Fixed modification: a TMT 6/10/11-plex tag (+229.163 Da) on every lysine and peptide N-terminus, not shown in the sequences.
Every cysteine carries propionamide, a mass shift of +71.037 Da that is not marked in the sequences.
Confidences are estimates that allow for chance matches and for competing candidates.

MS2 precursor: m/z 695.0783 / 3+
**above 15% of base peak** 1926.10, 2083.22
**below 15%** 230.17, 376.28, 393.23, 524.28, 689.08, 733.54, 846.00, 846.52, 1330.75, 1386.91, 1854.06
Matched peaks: y1 +K at 376.28, y2 +K at 733.54, y12^2 at 846.00, b1 +Y at 393.23, b2 +M at 524.28, precursor-H2O^3 at 689.08, precursor at 2083.22, intact tag at 230.17
Top candidate: YMGDLSGGQVLKK
Confidence: good, 90%
Close rivals: none close
Mods: only the fixed ones | Elemental formula: C85[13C]12H162N19[15N]3O25S | Theoretical neutral mass: 2082.2116 Da | Error: +0.7 ppm | Share of listed intensity explained: 76% | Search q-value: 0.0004 | Protein match: Heme oxygenase 2 (Hmox2, O70252) | Position in protein: 156-168 | Observed mass: 2082.213 Da

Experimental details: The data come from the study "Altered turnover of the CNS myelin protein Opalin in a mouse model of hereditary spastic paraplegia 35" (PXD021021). Source species: Mus musculus. Proteins were digested with trypsin. Note that the instrument was LTQ Orbitrap Velos. Processing: isotope clusters collapsed and converted to charge 1; other peaks left as measured.